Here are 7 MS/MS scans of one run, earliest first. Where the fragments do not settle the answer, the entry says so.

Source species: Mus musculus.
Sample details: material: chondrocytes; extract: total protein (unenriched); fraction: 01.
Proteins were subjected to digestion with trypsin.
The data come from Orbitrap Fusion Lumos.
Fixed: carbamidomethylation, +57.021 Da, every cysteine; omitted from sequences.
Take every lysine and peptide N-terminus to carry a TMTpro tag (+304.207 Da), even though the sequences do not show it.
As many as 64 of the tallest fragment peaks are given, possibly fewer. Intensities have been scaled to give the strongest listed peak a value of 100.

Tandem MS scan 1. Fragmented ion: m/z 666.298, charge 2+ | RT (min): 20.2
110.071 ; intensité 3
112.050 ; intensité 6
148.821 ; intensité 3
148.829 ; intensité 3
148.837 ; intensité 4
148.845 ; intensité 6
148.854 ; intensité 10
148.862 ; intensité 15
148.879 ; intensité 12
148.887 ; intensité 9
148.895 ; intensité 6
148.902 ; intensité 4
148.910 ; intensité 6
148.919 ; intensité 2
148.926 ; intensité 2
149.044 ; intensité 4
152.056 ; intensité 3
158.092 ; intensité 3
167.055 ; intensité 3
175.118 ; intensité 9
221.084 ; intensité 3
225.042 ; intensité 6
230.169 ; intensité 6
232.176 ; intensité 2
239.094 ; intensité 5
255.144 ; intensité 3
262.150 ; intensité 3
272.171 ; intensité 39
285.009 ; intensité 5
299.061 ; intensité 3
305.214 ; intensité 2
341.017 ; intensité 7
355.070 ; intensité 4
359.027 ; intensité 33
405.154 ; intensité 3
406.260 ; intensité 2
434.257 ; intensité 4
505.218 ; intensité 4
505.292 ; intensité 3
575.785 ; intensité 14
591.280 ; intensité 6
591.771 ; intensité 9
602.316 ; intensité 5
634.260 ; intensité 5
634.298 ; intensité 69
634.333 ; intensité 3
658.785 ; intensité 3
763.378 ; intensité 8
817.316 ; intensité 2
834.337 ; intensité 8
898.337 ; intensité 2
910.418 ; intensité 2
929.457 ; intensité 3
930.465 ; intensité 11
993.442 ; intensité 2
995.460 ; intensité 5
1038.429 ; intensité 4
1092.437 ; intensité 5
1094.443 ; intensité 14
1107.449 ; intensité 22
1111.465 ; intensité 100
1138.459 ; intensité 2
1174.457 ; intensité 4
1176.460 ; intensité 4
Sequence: EAEEM(ox)CSR (confidence 90%)
Ions assigned:
110.071 ; intensité 3 <n/a>
112.050 ; intensité 6 <n/a>
148.821 ; intensité 3 <n/a>
148.829 ; intensité 3 <n/a>
148.837 ; intensité 4 <n/a>
148.845 ; intensité 6 <n/a>
148.854 ; intensité 10 <n/a>
148.862 ; intensité 15 <n/a>
148.879 ; intensité 12 <n/a>
148.887 ; intensité 9 <n/a>
148.895 ; intensité 6 <n/a>
148.902 ; intensité 4 <n/a>
148.910 ; intensité 6 <n/a>
148.919 ; intensité 2 <n/a>
148.926 ; intensité 2 <n/a>
149.044 ; intensité 4 <n/a>
152.056 ; intensité 3 <n/a>
158.092 ; intensité 3 <y(1)-17>
167.055 ; intensité 3 <n/a>
175.118 ; intensité 9 <y(1)>
221.084 ; intensité 3 <n/a>
225.042 ; intensité 6 <n/a>
230.169 ; intensité 6 <n/a>
232.176 ; intensité 2 <n/a>
239.094 ; intensité 5 <n/a>
255.144 ; intensité 3 <n/a>
262.150 ; intensité 3 <y(2)>
272.171 ; intensité 39 <n/a>
285.009 ; intensité 5 <n/a>
299.061 ; intensité 3 <n/a>
305.214 ; intensité 2 <cleaved tag>
341.017 ; intensité 7 <n/a>
355.070 ; intensité 4 <n/a>
359.027 ; intensité 33 <n/a>
405.154 ; intensité 3 <y(3)-17>
406.260 ; intensité 2 <a(1)>
434.257 ; intensité 4 <b(1)>
505.218 ; intensité 4 <y(4)-64>
505.292 ; intensité 3 <b(2)>
575.785 ; intensité 14 <n/a>
591.280 ; intensité 6 <n/a>
591.771 ; intensité 9 <n/a>
602.316 ; intensité 5 <n/a>
634.260 ; intensité 5 <y(5)-64>
634.298 ; intensité 69 <precursor-64^2>
634.333 ; intensité 3 <b(3)>
658.785 ; intensité 3 <n/a>
763.378 ; intensité 8 <b(4)>
817.316 ; intensité 2 <n/a>
834.337 ; intensité 8 <y(7)-64>
898.337 ; intensité 2 <y(7)>
910.418 ; intensité 2 <b(5)>
929.457 ; intensité 3 <n/a>
930.465 ; intensité 11 <n/a>
993.442 ; intensité 2 <n/a>
995.460 ; intensité 5 <n/a>
1038.429 ; intensité 4 <n/a>
1092.437 ; intensité 5 <n/a>
1094.443 ; intensité 14 <n/a>
1107.449 ; intensité 22 <n/a>
1111.465 ; intensité 100 <n/a>
1138.459 ; intensité 2 <n/a>
1174.457 ; intensité 4 <n/a>
1176.460 ; intensité 4 <n/a>

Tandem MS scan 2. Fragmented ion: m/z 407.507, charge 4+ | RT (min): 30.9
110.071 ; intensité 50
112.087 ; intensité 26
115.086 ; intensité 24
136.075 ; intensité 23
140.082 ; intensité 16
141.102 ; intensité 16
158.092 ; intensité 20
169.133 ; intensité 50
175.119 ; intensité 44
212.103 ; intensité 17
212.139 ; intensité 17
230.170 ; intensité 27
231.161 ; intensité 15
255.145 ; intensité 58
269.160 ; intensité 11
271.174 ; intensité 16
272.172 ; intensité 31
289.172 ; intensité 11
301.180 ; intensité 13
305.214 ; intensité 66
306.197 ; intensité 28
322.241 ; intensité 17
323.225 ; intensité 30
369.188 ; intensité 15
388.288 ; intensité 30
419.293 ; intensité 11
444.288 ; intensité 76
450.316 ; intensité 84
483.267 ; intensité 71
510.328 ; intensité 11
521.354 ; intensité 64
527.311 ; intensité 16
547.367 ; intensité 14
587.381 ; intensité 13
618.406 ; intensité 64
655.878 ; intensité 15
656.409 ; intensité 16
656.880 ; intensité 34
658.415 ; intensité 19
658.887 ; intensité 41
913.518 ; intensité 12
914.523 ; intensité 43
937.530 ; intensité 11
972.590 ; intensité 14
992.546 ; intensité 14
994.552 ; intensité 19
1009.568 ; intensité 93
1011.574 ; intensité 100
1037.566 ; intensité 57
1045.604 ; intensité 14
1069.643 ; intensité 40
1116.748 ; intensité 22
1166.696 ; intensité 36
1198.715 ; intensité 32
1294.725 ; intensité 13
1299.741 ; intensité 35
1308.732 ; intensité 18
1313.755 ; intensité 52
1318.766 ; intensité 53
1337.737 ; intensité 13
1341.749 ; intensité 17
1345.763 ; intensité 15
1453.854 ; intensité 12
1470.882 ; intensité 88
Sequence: RPPGKPNPR (confidence 99%)
Ions assigned:
110.071 ; intensité 50 <n/a>
112.087 ; intensité 26 <Imm-R-17>
115.086 ; intensité 24 <n/a>
136.075 ; intensité 23 <n/a>
140.082 ; intensité 16 <n/a>
141.102 ; intensité 16 <n/a>
158.092 ; intensité 20 <y(1)-17>
169.133 ; intensité 50 <n/a>
175.119 ; intensité 44 <y(1)>
212.103 ; intensité 17 <n/a>
212.139 ; intensité 17 <n/a>
230.170 ; intensité 27 <n/a>
231.161 ; intensité 15 <b(1)^2>
255.145 ; intensité 58 <y(2)-17>
269.160 ; intensité 11 <n/a>
271.174 ; intensité 16 <b(2)-17^2>
272.172 ; intensité 31 <y(2)>
289.172 ; intensité 11 <n/a>
301.180 ; intensité 13 <n/a>
305.214 ; intensité 66 <cleaved tag>
306.197 ; intensité 28 <n/a>
322.241 ; intensité 17 <n/a>
323.225 ; intensité 30 <n/a>
369.188 ; intensité 15 <y(3)-17>
388.288 ; intensité 30 <n/a>
419.293 ; intensité 11 <n/a>
444.288 ; intensité 76 <n/a>
450.316 ; intensité 84 <n/a>
483.267 ; intensité 71 <y(4)>
510.328 ; intensité 11 <n/a>
521.354 ; intensité 64 <n/a>
527.311 ; intensité 16 <n/a>
547.367 ; intensité 14 <n/a>
587.381 ; intensité 13 <n/a>
618.406 ; intensité 64 <n/a>
655.878 ; intensité 15 <n/a>
656.409 ; intensité 16 <n/a>
656.880 ; intensité 34 <n/a>
658.415 ; intensité 19 <n/a>
658.887 ; intensité 41 <n/a>
913.518 ; intensité 12 <n/a>
914.523 ; intensité 43 <n/a>
937.530 ; intensité 11 <n/a>
972.590 ; intensité 14 <y(6)>
992.546 ; intensité 14 <n/a>
994.552 ; intensité 19 <n/a>
1009.568 ; intensité 93 <n/a>
1011.574 ; intensité 100 <n/a>
1037.566 ; intensité 57 <n/a>
1045.604 ; intensité 14 <n/a>
1069.643 ; intensité 40 <y(7)>
1116.748 ; intensité 22 <n/a>
1166.696 ; intensité 36 <y(8)>
1198.715 ; intensité 32 <n/a>
1294.725 ; intensité 13 <n/a>
1299.741 ; intensité 35 <n/a>
1308.732 ; intensité 18 <n/a>
1313.755 ; intensité 52 <n/a>
1318.766 ; intensité 53 <n/a>
1337.737 ; intensité 13 <n/a>
1341.749 ; intensité 17 <n/a>
1345.763 ; intensité 15 <n/a>
1453.854 ; intensité 12 <n/a>
1470.882 ; intensité 88 <n/a>

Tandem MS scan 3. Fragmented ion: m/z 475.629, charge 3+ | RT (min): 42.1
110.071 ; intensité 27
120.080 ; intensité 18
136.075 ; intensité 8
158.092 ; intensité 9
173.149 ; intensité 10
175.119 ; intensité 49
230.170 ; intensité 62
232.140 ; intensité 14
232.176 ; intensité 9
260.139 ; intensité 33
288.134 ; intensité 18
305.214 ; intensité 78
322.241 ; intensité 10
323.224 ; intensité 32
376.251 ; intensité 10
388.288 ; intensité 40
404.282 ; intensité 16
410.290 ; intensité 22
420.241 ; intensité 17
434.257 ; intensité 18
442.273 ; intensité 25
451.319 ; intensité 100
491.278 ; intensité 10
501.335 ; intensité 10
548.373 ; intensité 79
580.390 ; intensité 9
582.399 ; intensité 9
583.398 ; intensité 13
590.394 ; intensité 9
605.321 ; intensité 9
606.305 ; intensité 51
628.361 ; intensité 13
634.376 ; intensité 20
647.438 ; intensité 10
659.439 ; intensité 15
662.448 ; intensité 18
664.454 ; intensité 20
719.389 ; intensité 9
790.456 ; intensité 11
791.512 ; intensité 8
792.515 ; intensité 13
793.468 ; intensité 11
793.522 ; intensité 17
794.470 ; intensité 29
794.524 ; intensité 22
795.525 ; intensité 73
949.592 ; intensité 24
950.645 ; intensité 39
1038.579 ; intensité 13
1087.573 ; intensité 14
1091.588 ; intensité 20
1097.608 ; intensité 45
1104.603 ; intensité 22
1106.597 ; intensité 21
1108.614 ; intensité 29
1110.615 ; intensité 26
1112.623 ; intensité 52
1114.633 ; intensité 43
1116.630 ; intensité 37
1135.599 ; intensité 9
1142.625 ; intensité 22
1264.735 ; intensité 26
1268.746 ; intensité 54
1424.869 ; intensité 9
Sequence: EGDLVKR (confidence 85%); or something unlisted (confidence 15%)
Ions assigned:
110.071 ; intensité 27 <n/a>
120.080 ; intensité 18 <n/a>
136.075 ; intensité 8 <n/a>
158.092 ; intensité 9 <y(1)-17>
173.149 ; intensité 10 <n/a>
175.119 ; intensité 49 <y(1)>
230.170 ; intensité 62 <n/a>
232.140 ; intensité 14 <n/a>
232.176 ; intensité 9 <n/a>
260.139 ; intensité 33 <n/a>
288.134 ; intensité 18 <n/a>
305.214 ; intensité 78 <cleaved tag>
322.241 ; intensité 10 <n/a>
323.224 ; intensité 32 <n/a>
376.251 ; intensité 10 <n/a>
388.288 ; intensité 40 <n/a>
404.282 ; intensité 16 <n/a>
410.290 ; intensité 22 <y(4)^2>
420.241 ; intensité 17 <n/a>
434.257 ; intensité 18 <b(1)>
442.273 ; intensité 25 <n/a>
451.319 ; intensité 100 <n/a>
491.278 ; intensité 10 <b(2)>
501.335 ; intensité 10 <n/a>
548.373 ; intensité 79 <n/a>
580.390 ; intensité 9 <n/a>
582.399 ; intensité 9 <n/a>
583.398 ; intensité 13 <n/a>
590.394 ; intensité 9 <y(2)-17>
605.321 ; intensité 9 <n/a>
606.305 ; intensité 51 <b(3)>
628.361 ; intensité 13 <n/a>
634.376 ; intensité 20 <n/a>
647.438 ; intensité 10 <n/a>
659.439 ; intensité 15 <n/a>
662.448 ; intensité 18 <n/a>
664.454 ; intensité 20 <n/a>
719.389 ; intensité 9 <b(4)>
790.456 ; intensité 11 <n/a>
791.512 ; intensité 8 <n/a>
792.515 ; intensité 13 <n/a>
793.468 ; intensité 11 <n/a>
793.522 ; intensité 17 <n/a>
794.470 ; intensité 29 <n/a>
794.524 ; intensité 22 <n/a>
795.525 ; intensité 73 <n/a>
949.592 ; intensité 24 <n/a>
950.645 ; intensité 39 <n/a>
1038.579 ; intensité 13 <n/a>
1087.573 ; intensité 14 <n/a>
1091.588 ; intensité 20 <n/a>
1097.608 ; intensité 45 <n/a>
1104.603 ; intensité 22 <n/a>
1106.597 ; intensité 21 <n/a>
1108.614 ; intensité 29 <n/a>
1110.615 ; intensité 26 <n/a>
1112.623 ; intensité 52 <n/a>
1114.633 ; intensité 43 <n/a>
1116.630 ; intensité 37 <n/a>
1135.599 ; intensité 9 <n/a>
1142.625 ; intensité 22 <n/a>
1264.735 ; intensité 26 <n/a>
1268.746 ; intensité 54 <n/a>
1424.869 ; intensité 9 <precursor>

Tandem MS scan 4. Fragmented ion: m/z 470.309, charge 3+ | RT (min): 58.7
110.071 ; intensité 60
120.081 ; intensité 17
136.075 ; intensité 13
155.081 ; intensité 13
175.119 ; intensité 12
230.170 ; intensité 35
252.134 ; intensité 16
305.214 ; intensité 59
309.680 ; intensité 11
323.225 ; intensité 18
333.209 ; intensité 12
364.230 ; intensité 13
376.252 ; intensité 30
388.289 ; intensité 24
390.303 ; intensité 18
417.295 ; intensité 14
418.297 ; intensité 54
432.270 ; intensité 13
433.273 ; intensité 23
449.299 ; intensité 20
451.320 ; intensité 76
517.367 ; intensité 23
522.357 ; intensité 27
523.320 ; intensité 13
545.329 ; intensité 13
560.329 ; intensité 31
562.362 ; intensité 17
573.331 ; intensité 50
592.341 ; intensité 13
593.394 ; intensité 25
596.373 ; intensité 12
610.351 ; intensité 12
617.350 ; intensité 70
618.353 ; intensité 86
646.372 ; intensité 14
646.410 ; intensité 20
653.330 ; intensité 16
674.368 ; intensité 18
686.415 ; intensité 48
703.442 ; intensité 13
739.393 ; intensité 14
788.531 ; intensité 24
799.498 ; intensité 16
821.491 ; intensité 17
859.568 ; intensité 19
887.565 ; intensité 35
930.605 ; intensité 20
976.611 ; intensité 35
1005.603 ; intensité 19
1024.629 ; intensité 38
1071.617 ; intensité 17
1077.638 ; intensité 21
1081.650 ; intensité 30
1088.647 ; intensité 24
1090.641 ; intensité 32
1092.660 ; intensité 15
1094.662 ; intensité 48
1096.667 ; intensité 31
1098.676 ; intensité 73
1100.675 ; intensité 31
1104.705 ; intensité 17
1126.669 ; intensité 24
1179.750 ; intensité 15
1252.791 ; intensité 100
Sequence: LLERAAK (confidence 35%); or RELLAAK (confidence 20%); or something unlisted (confidence 45%)
Ions assigned for the first candidate:
110.071 ; intensité 60 <n/a>
120.081 ; intensité 17 <n/a>
136.075 ; intensité 13 <n/a>
155.081 ; intensité 13 <n/a>
175.119 ; intensité 12 <n/a>
230.170 ; intensité 35 <n/a>
252.134 ; intensité 16 <n/a>
305.214 ; intensité 59 <cleaved tag>
309.680 ; intensité 11 <n/a>
323.225 ; intensité 18 <n/a>
333.209 ; intensité 12 <n/a>
364.230 ; intensité 13 <n/a>
376.252 ; intensité 30 <n/a>
388.289 ; intensité 24 <n/a>
390.303 ; intensité 18 <a(1)>
417.295 ; intensité 14 <n/a>
418.297 ; intensité 54 <b(1)>
432.270 ; intensité 13 <n/a>
433.273 ; intensité 23 <n/a>
449.299 ; intensité 20 <n/a>
451.320 ; intensité 76 <y(1)>
517.367 ; intensité 23 <n/a>
522.357 ; intensité 27 <y(2)>
523.320 ; intensité 13 <n/a>
545.329 ; intensité 13 <n/a>
560.329 ; intensité 31 <n/a>
562.362 ; intensité 17 <n/a>
573.331 ; intensité 50 <n/a>
592.341 ; intensité 13 <n/a>
593.394 ; intensité 25 <y(3)>
596.373 ; intensité 12 <n/a>
610.351 ; intensité 12 <n/a>
617.350 ; intensité 70 <n/a>
618.353 ; intensité 86 <n/a>
646.372 ; intensité 14 <n/a>
646.410 ; intensité 20 <n/a>
653.330 ; intensité 16 <n/a>
674.368 ; intensité 18 <n/a>
686.415 ; intensité 48 <n/a>
703.442 ; intensité 13 <n/a>
739.393 ; intensité 14 <n/a>
788.531 ; intensité 24 <n/a>
799.498 ; intensité 16 <b(4)-17>
821.491 ; intensité 17 <n/a>
859.568 ; intensité 19 <a(5)>
887.565 ; intensité 35 <b(5)>
930.605 ; intensité 20 <n/a>
976.611 ; intensité 35 <n/a>
1005.603 ; intensité 19 <n/a>
1024.629 ; intensité 38 <n/a>
1071.617 ; intensité 17 <n/a>
1077.638 ; intensité 21 <n/a>
1081.650 ; intensité 30 <n/a>
1088.647 ; intensité 24 <n/a>
1090.641 ; intensité 32 <n/a>
1092.660 ; intensité 15 <n/a>
1094.662 ; intensité 48 <n/a>
1096.667 ; intensité 31 <n/a>
1098.676 ; intensité 73 <n/a>
1100.675 ; intensité 31 <n/a>
1104.705 ; intensité 17 <n/a>
1126.669 ; intensité 24 <n/a>
1179.750 ; intensité 15 <n/a>
1252.791 ; intensité 100 <n/a>

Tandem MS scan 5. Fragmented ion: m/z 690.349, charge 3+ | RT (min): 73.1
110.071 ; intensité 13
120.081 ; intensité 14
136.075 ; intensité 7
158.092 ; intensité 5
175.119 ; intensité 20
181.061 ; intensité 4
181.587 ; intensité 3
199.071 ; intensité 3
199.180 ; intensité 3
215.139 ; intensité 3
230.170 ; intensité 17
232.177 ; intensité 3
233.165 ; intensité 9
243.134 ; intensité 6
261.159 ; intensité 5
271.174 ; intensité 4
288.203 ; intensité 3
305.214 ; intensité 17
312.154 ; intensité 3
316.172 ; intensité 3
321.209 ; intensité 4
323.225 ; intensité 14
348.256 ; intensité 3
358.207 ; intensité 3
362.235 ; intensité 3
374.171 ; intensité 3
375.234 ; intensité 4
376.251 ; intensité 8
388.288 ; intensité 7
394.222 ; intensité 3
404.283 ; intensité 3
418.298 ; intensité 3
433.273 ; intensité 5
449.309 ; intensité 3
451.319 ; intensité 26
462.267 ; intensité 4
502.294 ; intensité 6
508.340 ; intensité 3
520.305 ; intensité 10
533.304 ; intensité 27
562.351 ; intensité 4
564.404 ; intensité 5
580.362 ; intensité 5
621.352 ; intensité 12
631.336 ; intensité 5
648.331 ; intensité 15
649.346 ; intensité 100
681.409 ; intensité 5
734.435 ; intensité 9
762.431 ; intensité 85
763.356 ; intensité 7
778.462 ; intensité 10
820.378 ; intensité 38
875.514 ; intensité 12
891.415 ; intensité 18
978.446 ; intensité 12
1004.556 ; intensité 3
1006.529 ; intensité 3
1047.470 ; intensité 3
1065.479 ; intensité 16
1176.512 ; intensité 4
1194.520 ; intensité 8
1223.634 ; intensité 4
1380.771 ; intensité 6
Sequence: AGSELLESSAGDDASSLR (confidence 99%)
Ions assigned:
110.071 ; intensité 13 <n/a>
120.081 ; intensité 14 <n/a>
136.075 ; intensité 7 <n/a>
158.092 ; intensité 5 <y(1)-17>
175.119 ; intensité 20 <y(1)>
181.061 ; intensité 4 <n/a>
181.587 ; intensité 3 <n/a>
199.071 ; intensité 3 <n/a>
199.180 ; intensité 3 <n/a>
215.139 ; intensité 3 <int. EL-28>
230.170 ; intensité 17 <n/a>
232.177 ; intensité 3 <n/a>
233.165 ; intensité 9 <n/a>
243.134 ; intensité 6 <int. EL>
261.159 ; intensité 5 <n/a>
271.174 ; intensité 4 <y(2)-17>
288.203 ; intensité 3 <y(2)>
305.214 ; intensité 17 <cleaved tag>
312.154 ; intensité 3 <n/a>
316.172 ; intensité 3 <n/a>
321.209 ; intensité 4 <n/a>
323.225 ; intensité 14 <n/a>
348.256 ; intensité 3 <a(1)>
358.207 ; intensité 3 <y(3)-17>
362.235 ; intensité 3 <n/a>
374.171 ; intensité 3 <n/a>
375.234 ; intensité 4 <y(3)>
376.251 ; intensité 8 <b(1)>
388.288 ; intensité 7 <n/a>
394.222 ; intensité 3 <n/a>
404.283 ; intensité 3 <n/a>
418.298 ; intensité 3 <n/a>
433.273 ; intensité 5 <b(2)>
449.309 ; intensité 3 <n/a>
451.319 ; intensité 26 <n/a>
462.267 ; intensité 4 <y(4)>
502.294 ; intensité 6 <b(3)-18>
508.340 ; intensité 3 <n/a>
520.305 ; intensité 10 <b(3)>
533.304 ; intensité 27 <y(5)>
562.351 ; intensité 4 <n/a>
564.404 ; intensité 5 <n/a>
580.362 ; intensité 5 <n/a>
621.352 ; intensité 12 <a(4)>
631.336 ; intensité 5 <b(4)-18>
648.331 ; intensité 15 <y(6)>
649.346 ; intensité 100 <b(4)>
681.409 ; intensité 5 <n/a>
734.435 ; intensité 9 <a(5)>
762.431 ; intensité 85 <b(5)>
763.356 ; intensité 7 <y(7)>
778.462 ; intensité 10 <n/a>
820.378 ; intensité 38 <y(8)>
875.514 ; intensité 12 <b(6)>
891.415 ; intensité 18 <y(9)>
978.446 ; intensité 12 <y(10)>
1004.556 ; intensité 3 <b(7)>
1006.529 ; intensité 3 <n/a>
1047.470 ; intensité 3 <y(11)-18>
1065.479 ; intensité 16 <y(11)>
1176.512 ; intensité 4 <y(12)-18>
1194.520 ; intensité 8 <y(12)>
1223.634 ; intensité 4 <n/a>
1380.771 ; intensité 6 <n/a>

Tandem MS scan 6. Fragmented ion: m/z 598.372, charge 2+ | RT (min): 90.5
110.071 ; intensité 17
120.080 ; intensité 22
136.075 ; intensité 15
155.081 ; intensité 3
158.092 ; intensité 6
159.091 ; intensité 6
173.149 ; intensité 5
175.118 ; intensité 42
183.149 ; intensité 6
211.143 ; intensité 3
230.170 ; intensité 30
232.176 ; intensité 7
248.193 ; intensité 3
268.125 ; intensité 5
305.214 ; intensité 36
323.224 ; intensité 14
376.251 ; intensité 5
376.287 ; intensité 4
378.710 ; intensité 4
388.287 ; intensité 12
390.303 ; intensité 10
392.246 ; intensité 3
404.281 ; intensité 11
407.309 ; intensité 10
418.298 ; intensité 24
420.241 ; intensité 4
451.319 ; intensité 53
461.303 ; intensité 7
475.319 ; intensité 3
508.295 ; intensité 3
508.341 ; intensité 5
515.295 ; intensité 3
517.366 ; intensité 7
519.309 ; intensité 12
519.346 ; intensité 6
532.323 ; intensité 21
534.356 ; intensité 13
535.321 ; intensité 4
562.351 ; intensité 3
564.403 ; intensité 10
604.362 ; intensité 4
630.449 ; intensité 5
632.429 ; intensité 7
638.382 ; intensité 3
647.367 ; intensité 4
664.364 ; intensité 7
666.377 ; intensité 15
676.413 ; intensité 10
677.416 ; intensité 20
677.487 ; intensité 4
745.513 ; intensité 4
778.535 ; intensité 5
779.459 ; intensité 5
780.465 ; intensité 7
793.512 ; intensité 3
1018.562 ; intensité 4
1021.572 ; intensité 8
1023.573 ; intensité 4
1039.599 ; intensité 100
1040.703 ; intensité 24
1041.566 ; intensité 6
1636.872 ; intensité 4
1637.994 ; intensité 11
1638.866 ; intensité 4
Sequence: IVIYIDR (confidence 85%); or LVLYIDR (confidence 5%)
Ions assigned for the first candidate:
110.071 ; intensité 17 <n/a>
120.080 ; intensité 22 <n/a>
136.075 ; intensité 15 <Imm-Y>
155.081 ; intensité 3 <n/a>
158.092 ; intensité 6 <y(1)-17>
159.091 ; intensité 6 <n/a>
173.149 ; intensité 5 <n/a>
175.118 ; intensité 42 <y(1)>
183.149 ; intensité 6 <n/a>
211.143 ; intensité 3 <n/a>
230.170 ; intensité 30 <n/a>
232.176 ; intensité 7 <n/a>
248.193 ; intensité 3 <n/a>
268.125 ; intensité 5 <n/a>
305.214 ; intensité 36 <cleaved tag>
323.224 ; intensité 14 <n/a>
376.251 ; intensité 5 <n/a>
376.287 ; intensité 4 <n/a>
378.710 ; intensité 4 <n/a>
388.287 ; intensité 12 <n/a>
390.303 ; intensité 10 <a(1)>
392.246 ; intensité 3 <n/a>
404.281 ; intensité 11 <n/a>
407.309 ; intensité 10 <n/a>
418.298 ; intensité 24 <b(1)>
420.241 ; intensité 4 <n/a>
451.319 ; intensité 53 <n/a>
461.303 ; intensité 7 <n/a>
475.319 ; intensité 3 <n/a>
508.295 ; intensité 3 <n/a>
508.341 ; intensité 5 <n/a>
515.295 ; intensité 3 <n/a>
517.366 ; intensité 7 <b(2)>
519.309 ; intensité 12 <n/a>
519.346 ; intensité 6 <n/a>
532.323 ; intensité 21 <n/a>
534.356 ; intensité 13 <n/a>
535.321 ; intensité 4 <n/a>
562.351 ; intensité 3 <n/a>
564.403 ; intensité 10 <n/a>
604.362 ; intensité 4 <n/a>
630.449 ; intensité 5 <b(3)>
632.429 ; intensité 7 <n/a>
638.382 ; intensité 3 <n/a>
647.367 ; intensité 4 <n/a>
664.364 ; intensité 7 <n/a>
666.377 ; intensité 15 <n/a>
676.413 ; intensité 10 <n/a>
677.416 ; intensité 20 <n/a>
677.487 ; intensité 4 <n/a>
745.513 ; intensité 4 <n/a>
778.535 ; intensité 5 <n/a>
779.459 ; intensité 5 <n/a>
780.465 ; intensité 7 <n/a>
793.512 ; intensité 3 <b(4)>
1018.562 ; intensité 4 <n/a>
1021.572 ; intensité 8 <n/a>
1023.573 ; intensité 4 <n/a>
1039.599 ; intensité 100 <n/a>
1040.703 ; intensité 24 <n/a>
1041.566 ; intensité 6 <n/a>
1636.872 ; intensité 4 <n/a>
1637.994 ; intensité 11 <n/a>
1638.866 ; intensité 4 <n/a>

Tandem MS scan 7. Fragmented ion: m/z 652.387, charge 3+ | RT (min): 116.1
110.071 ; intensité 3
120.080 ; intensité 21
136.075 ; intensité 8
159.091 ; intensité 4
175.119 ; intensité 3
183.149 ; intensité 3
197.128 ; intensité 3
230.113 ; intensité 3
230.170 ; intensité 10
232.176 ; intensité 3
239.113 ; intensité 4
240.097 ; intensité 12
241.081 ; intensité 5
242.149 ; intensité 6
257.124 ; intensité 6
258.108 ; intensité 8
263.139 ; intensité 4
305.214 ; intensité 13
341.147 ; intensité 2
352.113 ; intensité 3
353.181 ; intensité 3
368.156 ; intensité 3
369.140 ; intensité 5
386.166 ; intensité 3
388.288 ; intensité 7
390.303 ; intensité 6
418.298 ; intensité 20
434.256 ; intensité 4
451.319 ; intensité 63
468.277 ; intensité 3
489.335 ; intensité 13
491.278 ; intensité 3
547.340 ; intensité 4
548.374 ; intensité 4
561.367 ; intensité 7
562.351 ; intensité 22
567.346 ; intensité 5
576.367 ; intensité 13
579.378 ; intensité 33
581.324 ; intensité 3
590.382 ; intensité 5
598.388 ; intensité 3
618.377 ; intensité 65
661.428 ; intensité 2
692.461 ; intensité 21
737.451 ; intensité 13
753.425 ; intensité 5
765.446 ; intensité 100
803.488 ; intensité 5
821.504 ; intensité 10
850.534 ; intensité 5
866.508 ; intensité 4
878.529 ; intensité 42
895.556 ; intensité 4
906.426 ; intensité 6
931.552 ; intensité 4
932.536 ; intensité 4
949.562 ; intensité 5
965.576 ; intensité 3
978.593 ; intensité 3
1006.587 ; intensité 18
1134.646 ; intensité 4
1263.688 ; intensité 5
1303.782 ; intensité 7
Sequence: IAEFLQQELQK (confidence 99%)
Ions assigned:
110.071 ; intensité 3 <n/a>
120.080 ; intensité 21 <Imm-F>
136.075 ; intensité 8 <n/a>
159.091 ; intensité 4 <n/a>
175.119 ; intensité 3 <n/a>
183.149 ; intensité 3 <n/a>
197.128 ; intensité 3 <n/a>
230.113 ; intensité 3 <int. QE-28>
230.170 ; intensité 10 <n/a>
232.176 ; intensité 3 <n/a>
239.113 ; intensité 4 <n/a>
240.097 ; intensité 12 <int. QE-18>
241.081 ; intensité 5 <n/a>
242.149 ; intensité 6 <int. LQ>
257.124 ; intensité 6 <int. QQ>
258.108 ; intensité 8 <int. QE>
263.139 ; intensité 4 <n/a>
305.214 ; intensité 13 <cleaved tag>
341.147 ; intensité 2 <n/a>
352.113 ; intensité 3 <n/a>
353.181 ; intensité 3 <n/a>
368.156 ; intensité 3 <int. QQE-18>
369.140 ; intensité 5 <n/a>
386.166 ; intensité 3 <int. QQE>
388.288 ; intensité 7 <n/a>
390.303 ; intensité 6 <a(1)>
418.298 ; intensité 20 <b(1)>
434.256 ; intensité 4 <n/a>
451.319 ; intensité 63 <y(1)>
468.277 ; intensité 3 <n/a>
489.335 ; intensité 13 <b(2)>
491.278 ; intensité 3 <n/a>
547.340 ; intensité 4 <n/a>
548.374 ; intensité 4 <n/a>
561.367 ; intensité 7 <y(2)-18>
562.351 ; intensité 22 <y(2)-17>
567.346 ; intensité 5 <n/a>
576.367 ; intensité 13 <n/a>
579.378 ; intensité 33 <y(2)>
581.324 ; intensité 3 <n/a>
590.382 ; intensité 5 <a(3)>
598.388 ; intensité 3 <n/a>
618.377 ; intensité 65 <b(3)>
661.428 ; intensité 2 <n/a>
692.461 ; intensité 21 <y(3)>
737.451 ; intensité 13 <a(4)>
753.425 ; intensité 5 <n/a>
765.446 ; intensité 100 <b(4)>
803.488 ; intensité 5 <y(4)-18>
821.504 ; intensité 10 <y(4)>
850.534 ; intensité 5 <a(5)>
866.508 ; intensité 4 <n/a>
878.529 ; intensité 42 <b(5)>
895.556 ; intensité 4 <n/a>
906.426 ; intensité 6 <n/a>
931.552 ; intensité 4 <y(5)-18>
932.536 ; intensité 4 <y(5)-17>
949.562 ; intensité 5 <y(5)>
965.576 ; intensité 3 <n/a>
978.593 ; intensité 3 <a(6)>
1006.587 ; intensité 18 <b(6)>
1134.646 ; intensité 4 <b(7)>
1263.688 ; intensité 5 <b(8)>
1303.782 ; intensité 7 <n/a>